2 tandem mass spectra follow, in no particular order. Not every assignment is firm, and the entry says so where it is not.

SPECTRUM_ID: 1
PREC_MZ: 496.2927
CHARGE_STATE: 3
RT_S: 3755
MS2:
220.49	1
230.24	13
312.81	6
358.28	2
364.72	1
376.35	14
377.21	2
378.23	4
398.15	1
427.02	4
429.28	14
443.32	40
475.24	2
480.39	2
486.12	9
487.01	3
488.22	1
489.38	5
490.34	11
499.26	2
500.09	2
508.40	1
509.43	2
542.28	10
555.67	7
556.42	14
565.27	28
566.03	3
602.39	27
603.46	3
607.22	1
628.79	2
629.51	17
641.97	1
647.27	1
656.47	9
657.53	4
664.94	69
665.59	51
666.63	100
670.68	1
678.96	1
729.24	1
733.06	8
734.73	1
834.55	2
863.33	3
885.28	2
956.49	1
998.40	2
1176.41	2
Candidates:
- (tmt)-C(cam)VLQMHIK(tmt), possible
- (tmt)-EWNPELIK(tmt), unlikely
Different peptides fit this precursor.
Interpreted peaks for the first candidate:
| m/z | ion |
|---|---|
| 376.35 | y1+ +K(tmt) |
| 443.32 | y5++ |
| 602.39 | b3+ +(tmt)-C(cam)VL |
| 556.42 | b7++ |
| 358.28 | y1-H2O+ |
| 490.34 | parent-H2O+++ |
| 377.21 | y1+ isotope |
| 603.46 | b3+ isotope |

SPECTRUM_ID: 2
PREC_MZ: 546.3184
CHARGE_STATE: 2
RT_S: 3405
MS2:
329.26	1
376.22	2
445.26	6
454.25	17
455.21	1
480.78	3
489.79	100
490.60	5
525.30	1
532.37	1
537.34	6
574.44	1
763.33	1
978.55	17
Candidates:
- (ac)-AFNDLLK(tmt), likely
Interpreted peaks:
| m/z | ion |
|---|---|
| 376.22 | y1+ +K(tmt) |
| 978.55 | y6+ |
| 489.79 | y6++ |
| 480.78 | y6-H2O++ |
| 537.34 | parent-H2O++ |

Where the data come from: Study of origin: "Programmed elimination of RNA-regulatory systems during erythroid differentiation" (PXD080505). Species listed for the study: Homo sapiens and Mus musculus. The study asks how the CTLH (GID) ubiquitin ligase complex, directed by YPEL5, eliminates RNA-regulatory proteins during late erythropoiesis. These runs are the 12 basic reversed-phase fractions of one TMT-multiplexed proteomics experiment on sorted blood reticulocytes, apparently comparing mice deficient in UBE2H or MAEA (CTLH pathway components) with controls. Sorted reticulocytes lysed in urea, reduced/alkylated, chloroform-methanol precipitated, Trypsin/LysC digested, TMT labeled, pooled, basic pH reversed-phase fractionated (12 fractions), nanoLC on Accucore C18, Orbitrap Lumos/Ascend with FAIMS in SPS-MS3 mode. Sample details: material: sorted blood reticulocytes; method: TMT multiplexed, SPS-MS3 with FAIMS; fraction: BPRP fraction 01. The peptides come from proteins digested with trypsin. Fragmentation was carried out by CID. Fragment tolerance: 0.5 m/z.